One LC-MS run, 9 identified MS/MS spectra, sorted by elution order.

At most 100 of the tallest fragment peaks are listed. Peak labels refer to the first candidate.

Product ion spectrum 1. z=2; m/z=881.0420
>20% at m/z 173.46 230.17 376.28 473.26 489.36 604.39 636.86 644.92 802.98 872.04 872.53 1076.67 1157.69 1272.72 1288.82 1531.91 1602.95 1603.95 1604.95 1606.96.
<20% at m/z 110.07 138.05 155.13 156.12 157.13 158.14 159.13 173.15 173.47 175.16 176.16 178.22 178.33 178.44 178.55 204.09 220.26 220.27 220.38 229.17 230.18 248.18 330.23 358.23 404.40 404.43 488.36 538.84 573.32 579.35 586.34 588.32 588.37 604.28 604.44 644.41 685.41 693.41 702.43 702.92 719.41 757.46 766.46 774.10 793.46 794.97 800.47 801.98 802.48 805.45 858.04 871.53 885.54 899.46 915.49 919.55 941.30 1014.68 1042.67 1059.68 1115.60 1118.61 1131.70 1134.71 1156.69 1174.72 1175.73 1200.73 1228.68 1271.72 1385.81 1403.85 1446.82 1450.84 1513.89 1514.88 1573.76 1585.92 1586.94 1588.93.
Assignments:
- tag ion, 230.17
- a1, 330.23
- b1, 358.23
- y1, 376.28
- b2, 473.26
- y2, 489.36
- y5^2+, 538.84
- b6^2+, 579.35
- b3, 586.34
- internal K(+229.16)DD, 588.32
- y6^2+, 588.37
- y3, 604.39
- b7^2+, 636.86
- y7^2+, 644.92
- b4, 685.41
- b8^2+, 693.41
- y8^2+, 702.43
- y4, 719.41
- precursor-H2O^2+, 872.04
- precursor-NH3^2+, 872.53
- a5, 1014.68
- b5, 1042.67
- y5, 1076.67
- b6, 1157.69
- y6, 1175.73
- b7, 1272.72
- y7, 1288.82
- b8, 1385.81
- y8, 1403.85
Proposed peptides:
1) (+229.16)-QDLVK(+229.16)DDIK(+229.16) (near certain, 99%)

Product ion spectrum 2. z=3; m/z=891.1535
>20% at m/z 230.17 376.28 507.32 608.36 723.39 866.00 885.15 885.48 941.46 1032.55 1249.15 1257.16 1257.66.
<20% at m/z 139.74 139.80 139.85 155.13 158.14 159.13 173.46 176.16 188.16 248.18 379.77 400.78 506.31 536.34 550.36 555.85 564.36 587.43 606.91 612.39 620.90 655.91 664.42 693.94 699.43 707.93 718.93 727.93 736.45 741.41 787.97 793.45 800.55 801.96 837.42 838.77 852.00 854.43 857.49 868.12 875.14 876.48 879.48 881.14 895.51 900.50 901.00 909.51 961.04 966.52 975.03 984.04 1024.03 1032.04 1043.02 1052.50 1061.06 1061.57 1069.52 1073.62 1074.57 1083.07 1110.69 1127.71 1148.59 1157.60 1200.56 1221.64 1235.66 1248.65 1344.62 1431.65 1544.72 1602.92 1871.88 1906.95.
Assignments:
- tag ion, 230.17
- y1, 376.28
- b3^2+, 400.78
- b5-NH3^2+, 506.31
- y2, 507.32
- b6-NH3^2+, 555.85
- b6^2+, 564.36
- b1, 587.43
- y3, 608.36
- b7-NH3^2+, 612.39
- b7^2+, 620.90
- b8-NH3^2+, 655.91
- b8^2+, 664.42
- b9-NH3^2+, 699.43
- b9^2+, 707.93
- y4, 723.39
- b10-NH3^2+, 727.93
- b10^2+, 736.45
- b11-NH3^2+, 793.45
- b3, 800.55
- b11^2+, 801.96
- y5, 854.43
- b12-NH3^2+, 857.49
- b12^2+, 866.00
- precursor-H2O^3+, 885.15
- precursor-NH3^3+, 885.48
- b13-H2O^2+, 900.50
- b13-NH3^2+, 901.00
- b13^2+, 909.51
- y6, 941.46
- b14-NH3^2+, 966.52
- b14^2+, 975.03
- b15-NH3^2+, 1024.03
- b15^2+, 1032.55
- y17^2+, 1043.02
- y7-NH3, 1052.50
- y7, 1069.52
- b16^2+, 1083.07
- b6-NH3, 1110.69
- b6, 1127.71
- b17^2+, 1148.59
- y8, 1200.56
- y10, 1344.62
- y11, 1431.65
- b11, 1602.92
- y15, 1871.88
Proposed peptides:
1) (+229.16)-K(+229.16)GRPMVISSGMQSMDTMK(+229.16) (near certain, 99%)

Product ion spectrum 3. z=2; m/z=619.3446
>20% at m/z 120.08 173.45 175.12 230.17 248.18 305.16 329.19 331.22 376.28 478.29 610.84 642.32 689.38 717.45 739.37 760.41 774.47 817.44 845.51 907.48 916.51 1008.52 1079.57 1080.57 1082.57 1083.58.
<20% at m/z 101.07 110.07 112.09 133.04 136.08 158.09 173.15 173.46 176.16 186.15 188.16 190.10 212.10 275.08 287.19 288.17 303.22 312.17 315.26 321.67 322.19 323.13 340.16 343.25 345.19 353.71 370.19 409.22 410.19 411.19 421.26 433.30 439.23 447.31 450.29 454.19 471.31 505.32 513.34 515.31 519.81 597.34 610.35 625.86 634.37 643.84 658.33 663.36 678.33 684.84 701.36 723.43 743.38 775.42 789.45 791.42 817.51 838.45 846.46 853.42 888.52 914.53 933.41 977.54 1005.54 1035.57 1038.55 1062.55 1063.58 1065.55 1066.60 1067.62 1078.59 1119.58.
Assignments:
- imm. Q, 101.07
- imm. R-NH3, 112.09
- imm. F, 120.08
- y1-NH3, 158.09
- y1, 175.12
- tag ion, 230.17
- a1, 303.22
- y2-NH3, 305.16
- y2, 322.19
- b1, 331.22
- internal PNQ, 340.16
- y3, 421.26
- internal PNQV, 439.23
- a2, 450.29
- b2, 478.29
- precursor-H2O^2+, 610.35
- precursor-NH3^2+, 610.84
- y5, 663.36
- b4, 689.38
- y6-NH3, 743.38
- y6, 760.41
- b5, 817.44
- a6, 888.52
- y7, 907.48
- b6, 916.51
- b7, 1063.58
Proposed peptides:
1) (+229.16)-TFPNQVFR (very likely, 90%)
Probable second peptide in the scan: (+229.16)-IQFVGAC(+57.02)NPPTDPGR (3+), giving y3 329.19, b2 471.31, y6 642.32, b4 717.45, y7 739.37, b5 774.47, b6 845.51, y8 853.42, b7 1005.54, b8 1119.58

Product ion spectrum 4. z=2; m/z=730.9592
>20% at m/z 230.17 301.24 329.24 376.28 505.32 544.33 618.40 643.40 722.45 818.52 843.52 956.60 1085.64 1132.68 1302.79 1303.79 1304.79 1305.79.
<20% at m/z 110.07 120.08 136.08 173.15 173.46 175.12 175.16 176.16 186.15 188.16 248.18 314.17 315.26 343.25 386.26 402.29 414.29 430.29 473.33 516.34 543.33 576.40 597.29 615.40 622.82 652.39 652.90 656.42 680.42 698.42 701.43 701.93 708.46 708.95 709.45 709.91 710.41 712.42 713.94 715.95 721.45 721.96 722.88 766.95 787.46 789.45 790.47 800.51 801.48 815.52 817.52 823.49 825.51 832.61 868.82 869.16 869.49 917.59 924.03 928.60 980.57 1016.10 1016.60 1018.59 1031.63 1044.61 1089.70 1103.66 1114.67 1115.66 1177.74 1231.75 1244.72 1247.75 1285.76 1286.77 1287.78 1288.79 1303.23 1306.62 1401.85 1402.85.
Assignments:
- tag ion, 230.17
- a1, 301.24
- b1, 329.24
- y1, 376.28
- a2, 402.29
- b2, 430.29
- y2, 505.32
- a3, 516.34
- b3, 544.33
- a4, 615.40
- y3, 618.40
- b4, 643.40
- b5-H2O, 712.42
- precursor-H2O^2+, 721.96
- precursor-NH3^2+, 722.45
- y5-H2O, 800.51
- a6, 815.52
- y5, 818.52
- b6-H2O, 825.51
- b6, 843.52
- y6, 917.59
- a7, 928.60
- b7, 956.60
- y7, 1031.63
- b8, 1085.64
- y8-H2O, 1114.67
- y8-NH3, 1115.66
- y8, 1132.68
Proposed peptides:
1) (+229.16)-VTNVSLLEK(+229.16) (near certain, 99%)

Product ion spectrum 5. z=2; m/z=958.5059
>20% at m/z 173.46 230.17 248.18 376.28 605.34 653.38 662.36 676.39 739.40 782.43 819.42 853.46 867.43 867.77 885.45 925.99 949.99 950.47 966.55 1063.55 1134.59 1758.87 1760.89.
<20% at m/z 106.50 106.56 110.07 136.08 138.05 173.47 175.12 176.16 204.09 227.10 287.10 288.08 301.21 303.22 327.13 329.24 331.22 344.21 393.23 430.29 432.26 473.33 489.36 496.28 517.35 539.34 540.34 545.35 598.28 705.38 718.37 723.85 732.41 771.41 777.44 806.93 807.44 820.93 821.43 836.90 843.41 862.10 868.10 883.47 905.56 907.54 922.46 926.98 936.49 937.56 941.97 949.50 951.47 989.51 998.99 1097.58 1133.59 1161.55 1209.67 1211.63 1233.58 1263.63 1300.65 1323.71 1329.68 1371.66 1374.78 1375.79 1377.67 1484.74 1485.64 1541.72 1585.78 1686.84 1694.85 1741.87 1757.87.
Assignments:
- imm. Y, 136.08
- tag ion, 230.17
- a1, 303.22
- b1, 331.22
- y1, 376.28
- b2, 432.26
- a3, 517.35
- y2, 539.34
- b3, 545.35
- y3, 653.38
- b4, 705.38
- y4, 782.43
- b5, 819.42
- y5, 853.46
- precursor-H2O^2+, 949.50
- precursor-NH3^2+, 949.99
- b6, 950.47
- y6, 966.55
- b7, 1063.55
- y7, 1097.58
- b8, 1134.59
- y8, 1211.63
- b9, 1263.63
- y9, 1371.66
- b10, 1377.67
- y10, 1484.74
- y11, 1585.78
Proposed peptides:
1) (+229.16)-TTLC(+57.02)NMLAENYK(+229.16) (near certain, 99%)

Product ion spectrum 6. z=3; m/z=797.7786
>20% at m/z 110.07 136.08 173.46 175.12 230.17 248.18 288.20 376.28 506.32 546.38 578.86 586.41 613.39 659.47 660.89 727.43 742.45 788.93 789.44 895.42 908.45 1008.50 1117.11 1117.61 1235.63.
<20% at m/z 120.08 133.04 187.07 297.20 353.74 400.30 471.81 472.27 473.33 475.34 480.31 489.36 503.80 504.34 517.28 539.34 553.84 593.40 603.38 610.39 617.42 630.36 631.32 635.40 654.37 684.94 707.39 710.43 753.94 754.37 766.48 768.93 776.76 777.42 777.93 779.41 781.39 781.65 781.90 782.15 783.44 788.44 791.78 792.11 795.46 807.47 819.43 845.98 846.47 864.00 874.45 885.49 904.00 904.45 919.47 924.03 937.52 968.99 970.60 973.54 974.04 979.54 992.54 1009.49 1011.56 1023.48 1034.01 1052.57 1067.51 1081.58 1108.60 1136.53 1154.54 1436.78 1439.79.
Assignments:
- imm. F, 120.08
- y1, 175.12
- tag ion, 230.17
- y2, 288.20
- b4^2+, 471.81
- b2, 472.27
- b6^2+, 578.86
- b7^2+, 635.40
- b8^2+, 684.94
- b9^2+, 742.45
- y6, 779.41
- precursor-H2O^3+, 791.78
- precursor-NH3^3+, 792.11
- b11^2+, 864.00
- y13^2+, 904.00
- y7, 908.45
- b12^2+, 937.52
- b13-NH3^2+, 979.54
- y8, 1023.48
- b14^2+, 1052.57
- y10, 1235.63
Proposed peptides:
1) (+229.16)-NQIK(+229.16)VDLVDENFTELR (near certain, 99%)

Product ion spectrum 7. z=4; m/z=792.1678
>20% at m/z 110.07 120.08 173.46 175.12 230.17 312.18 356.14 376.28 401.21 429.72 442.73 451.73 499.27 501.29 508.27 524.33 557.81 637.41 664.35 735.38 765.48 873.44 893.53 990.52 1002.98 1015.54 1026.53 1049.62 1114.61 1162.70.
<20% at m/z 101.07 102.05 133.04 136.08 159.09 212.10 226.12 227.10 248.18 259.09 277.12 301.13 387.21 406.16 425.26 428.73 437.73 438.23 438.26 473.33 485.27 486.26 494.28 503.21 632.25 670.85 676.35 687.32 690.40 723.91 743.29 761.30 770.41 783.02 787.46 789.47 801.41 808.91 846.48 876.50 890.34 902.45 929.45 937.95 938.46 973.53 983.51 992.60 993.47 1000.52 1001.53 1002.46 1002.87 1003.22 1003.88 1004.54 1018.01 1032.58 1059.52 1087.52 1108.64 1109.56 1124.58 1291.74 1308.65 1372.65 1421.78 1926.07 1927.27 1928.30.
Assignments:
- imm. Q, 101.07
- imm. E, 102.05
- imm. H, 110.07
- imm. F, 120.08
- imm. Y, 136.08
- y1, 175.12
- internal PE, 227.10
- tag ion, 230.17
- internal EE, 259.09
- internal EF, 277.12
- internal YH, 301.13
- y2, 312.18
- internal PEE, 356.14
- b5^2+, 401.21
- internal EEF, 406.16
- y3, 425.26
- b6-H2O^2+, 442.73
- b6^2+, 451.73
- b7-H2O^2+, 499.27
- b3, 501.29
- internal PEEF, 503.21
- b7^2+, 508.27
- y4, 524.33
- b8^2+, 557.81
- internal PEEFE, 632.25
- y5, 637.41
- b4, 664.35
- b10^2+, 670.85
- b11^2+, 735.38
- internal PEEFEE, 761.30
- y6, 765.48
- b5, 801.41
- b12^2+, 808.91
- b13^2+, 873.44
- y7-NH3, 876.50
- y7, 893.53
- b6, 902.45
- b14^2+, 937.95
- b14^2+ iso1, 938.46
- y8, 992.60
- b15-H2O^2+, 993.47
- b15^2+, 1002.46
- b7, 1015.54
- y17-NH3^2+, 1018.01
- y17^2+, 1026.53
- y9-NH3, 1032.58
- y9, 1049.62
- b17^2+, 1087.52
- b8, 1114.61
- y10, 1162.70
- y11, 1291.74
Proposed peptides:
1) (+229.16)-VGDYHTLVPEEFEEEIGVQQIVIHR (near certain, 99%)

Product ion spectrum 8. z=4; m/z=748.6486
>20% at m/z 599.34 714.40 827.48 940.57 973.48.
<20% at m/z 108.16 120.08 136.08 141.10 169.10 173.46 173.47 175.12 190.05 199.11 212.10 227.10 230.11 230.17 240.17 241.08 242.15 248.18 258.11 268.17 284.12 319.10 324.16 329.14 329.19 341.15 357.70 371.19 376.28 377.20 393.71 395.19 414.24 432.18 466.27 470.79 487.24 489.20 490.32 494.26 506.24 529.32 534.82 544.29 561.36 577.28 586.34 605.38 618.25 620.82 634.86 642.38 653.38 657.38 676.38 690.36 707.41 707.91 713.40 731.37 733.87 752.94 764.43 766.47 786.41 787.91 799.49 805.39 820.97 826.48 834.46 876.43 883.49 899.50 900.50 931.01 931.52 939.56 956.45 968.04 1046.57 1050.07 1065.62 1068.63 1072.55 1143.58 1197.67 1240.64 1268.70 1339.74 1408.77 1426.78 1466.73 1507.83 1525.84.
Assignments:
- internal PA-CO, 141.10
- internal PA, 169.10
- y1, 175.12
- internal PE-CO, 199.11
- internal AAS-H2O, 212.10
- internal PE, 227.10
- internal AAS, 230.11
- tag ion, 230.17
- internal IQ, 242.15
- internal QE, 258.11
- internal PAV, 268.17
- internal PAD, 284.12
- internal PEP, 324.16
- internal QEA, 329.14
- internal IQE, 371.19
- y3, 377.20
- internal PEPA, 395.19
- y9^2+, 487.24
- internal PEPAV, 494.26
- y4, 506.24
- b4, 544.29
- y5, 577.28
- y12^2+, 620.82
- b5, 657.38
- y6, 690.36
- b6, 714.40
- y14^2+, 733.87
- a7, 799.49
- y7, 805.39
- b7, 827.48
- y8, 876.43
- b8, 940.57
- y9-NH3, 956.45
- y9, 973.48
- b9, 1068.63
- y10, 1072.55
- y11, 1143.58
- b10, 1197.67
- y12, 1240.64
- b11, 1268.70
- b12, 1339.74
- b13-H2O, 1408.77
- b13, 1426.78
- y14, 1466.73
- b14-H2O, 1507.83
- b14, 1525.84
Proposed peptides:
1) (+229.16)-AGEGLGLIQEAASVPEPAVPADLAEMAR (near certain, 99%)

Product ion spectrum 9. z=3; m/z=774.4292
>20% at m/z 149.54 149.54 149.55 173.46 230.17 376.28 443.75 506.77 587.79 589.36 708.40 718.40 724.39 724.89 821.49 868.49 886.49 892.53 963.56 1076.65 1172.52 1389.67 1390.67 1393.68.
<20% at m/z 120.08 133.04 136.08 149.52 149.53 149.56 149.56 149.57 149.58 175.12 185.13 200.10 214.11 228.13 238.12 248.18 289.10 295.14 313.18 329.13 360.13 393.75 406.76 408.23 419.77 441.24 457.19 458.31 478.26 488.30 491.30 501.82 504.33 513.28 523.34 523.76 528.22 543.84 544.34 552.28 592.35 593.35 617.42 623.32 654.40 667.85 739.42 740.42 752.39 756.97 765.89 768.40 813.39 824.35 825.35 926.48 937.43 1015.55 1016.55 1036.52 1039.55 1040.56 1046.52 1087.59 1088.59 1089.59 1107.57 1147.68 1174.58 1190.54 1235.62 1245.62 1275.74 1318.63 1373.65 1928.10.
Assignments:
- imm. C(cam), 133.04
- imm. Y, 136.08
- y1, 175.12
- internal GAA, 200.10
- tag ion, 230.17
- internal AC(+57.02)G, 289.10
- internal PAC(+57.02), 329.13
- internal AC(+57.02)GA, 360.13
- internal PAC(+57.02)GA, 457.19
- y4, 458.31
- internal PAC(+57.02)GAA, 528.22
- b3, 589.36
- b4-CH4SO, 654.40
- y6, 708.40
- b4, 718.40
- y7, 821.49
- b6-H2O, 868.49
- b6, 886.49
- y8, 892.53
- y9, 963.56
- b8-CH4SO, 1039.55
- b8-CH4SO iso1, 1040.56
- b7, 1046.52
- y10, 1076.65
- y11, 1147.68
- b9, 1174.58
- b10, 1245.62
- y13, 1275.74
Proposed peptides:
1) (+229.16)-M(+15.99)LVEPAC(+57.02)GAALAAIYSGLLR (very likely, 90%)

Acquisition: Species: Homo sapiens. Recorded for this sample: material: sperm from semen; clinical group: normal. The proteins underwent trypsin digestion. Instrument and fragmentation method: Orbitrap Fusion, HCD.